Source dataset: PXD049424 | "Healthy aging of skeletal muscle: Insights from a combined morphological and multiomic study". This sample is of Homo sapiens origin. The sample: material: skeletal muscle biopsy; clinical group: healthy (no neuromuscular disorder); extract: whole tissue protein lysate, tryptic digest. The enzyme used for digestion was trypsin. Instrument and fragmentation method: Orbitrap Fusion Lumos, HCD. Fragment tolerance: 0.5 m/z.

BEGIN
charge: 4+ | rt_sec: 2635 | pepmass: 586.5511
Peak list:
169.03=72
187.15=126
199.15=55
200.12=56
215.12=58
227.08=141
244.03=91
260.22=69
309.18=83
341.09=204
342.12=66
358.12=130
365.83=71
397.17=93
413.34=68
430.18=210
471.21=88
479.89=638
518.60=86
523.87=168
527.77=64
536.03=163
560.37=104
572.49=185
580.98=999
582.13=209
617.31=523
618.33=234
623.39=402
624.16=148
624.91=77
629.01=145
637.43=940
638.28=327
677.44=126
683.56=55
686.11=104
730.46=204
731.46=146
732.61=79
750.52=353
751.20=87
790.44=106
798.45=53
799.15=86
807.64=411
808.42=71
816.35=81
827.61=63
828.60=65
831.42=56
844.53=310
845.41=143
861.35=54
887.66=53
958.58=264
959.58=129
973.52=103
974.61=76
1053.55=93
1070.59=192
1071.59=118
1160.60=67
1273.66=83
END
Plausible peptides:
* KGEDPFRTDNLPENLGYHLK	0.99
Modifications: none
Intensity explained: 56%
Bond coverage: 11 of 19
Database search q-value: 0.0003
Protein: AMP deaminase 1 (AMPD1, P23109)
Residues: 190-209
Organism: Homo sapiens
Precursor neutral mass: 2342.175 Da
Fragment matches:
169.03 b2-NH3
199.15 y3++
260.22 y2
309.18 y5++
365.83 y6++
397.17 y3
430.18 b4
523.87 b9++
536.03 y9++
560.37 y4
580.98 b10++
617.31 y5
618.33 y5 isotope
637.43 b11++
686.11 b12++
730.46 y6
750.52 b13++
798.45 b14-H2O++
807.64 b14++
844.53 y7
845.41 y7 isotope
973.52 y8
974.61 y8 isotope
1053.55 y9-NH3
1070.59 y9
1071.59 y9 isotope
1160.60 b10
1273.66 b11